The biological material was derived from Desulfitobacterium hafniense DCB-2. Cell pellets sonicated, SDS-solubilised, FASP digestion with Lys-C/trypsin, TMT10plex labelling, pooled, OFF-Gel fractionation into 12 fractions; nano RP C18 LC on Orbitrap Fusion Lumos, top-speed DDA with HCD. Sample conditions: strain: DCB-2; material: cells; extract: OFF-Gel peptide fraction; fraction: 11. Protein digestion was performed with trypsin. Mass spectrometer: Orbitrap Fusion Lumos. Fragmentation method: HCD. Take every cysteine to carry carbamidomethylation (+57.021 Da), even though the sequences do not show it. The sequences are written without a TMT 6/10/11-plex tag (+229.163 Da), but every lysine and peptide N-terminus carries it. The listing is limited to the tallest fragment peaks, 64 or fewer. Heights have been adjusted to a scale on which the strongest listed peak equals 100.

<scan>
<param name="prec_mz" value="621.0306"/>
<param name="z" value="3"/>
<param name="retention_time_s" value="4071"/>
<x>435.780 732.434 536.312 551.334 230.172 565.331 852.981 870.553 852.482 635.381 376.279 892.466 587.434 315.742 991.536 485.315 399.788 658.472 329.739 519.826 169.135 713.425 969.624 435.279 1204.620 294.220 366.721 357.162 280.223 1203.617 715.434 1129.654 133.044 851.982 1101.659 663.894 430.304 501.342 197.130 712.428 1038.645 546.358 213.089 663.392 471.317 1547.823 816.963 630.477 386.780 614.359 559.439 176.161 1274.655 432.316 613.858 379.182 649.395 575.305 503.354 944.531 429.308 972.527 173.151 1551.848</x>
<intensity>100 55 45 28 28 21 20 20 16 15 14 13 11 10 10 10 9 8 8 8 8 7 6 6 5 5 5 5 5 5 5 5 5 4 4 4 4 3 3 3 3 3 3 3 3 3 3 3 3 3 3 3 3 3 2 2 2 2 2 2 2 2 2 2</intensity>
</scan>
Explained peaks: 376.279 is y1 +K, 536.312 is y2 +C, 635.381 is y3 +V, 732.434 is y4 +P, 366.721 is y4++, 892.466 is y5 +C, 991.536 is y6 +V, 1203.617 is y8 +PD, 1274.655 is y9 +A, 587.434 is b1 +K, 294.220 is b1++, 658.472 is b2 +A, 329.739 is b2++, 870.553 is b4 +PD, 435.780 is b4++, 969.624 is b5 +V, 485.315 is b5++, 1129.654 is b6 +C, 565.331 is b6++, 613.858 is b7++ +P, 663.392 is b8++ +V, 559.439 is a1, 630.477 is a2, 1101.659 is a6, 169.135 is int PV-CO, 197.130 is int PV, 213.089 is int PD, 357.162 is int VCP, 133.044 is imm(C(cam)), 230.172 is whole tag, 614.359 is b7++ M+1, 663.894 is b8++ M+1, 1204.620 is y8 M+1
Candidate: KAPDVCPVCK
Reliability: almost certain
Mods: only the fixed ones
Elemental formula: C73[13C]12H144N17[15N]3O21S2
Calculated monoisotopic mass: 1860.0570 Da
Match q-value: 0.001
Source protein: Rubrerythrin (Dhaf_2235, B8FSQ7)
Position in protein: 370-379
Taxon: Desulfitobacterium hafniense
Neutral mass: 1860.070 Da
Order not shown by the fragments: P3-D4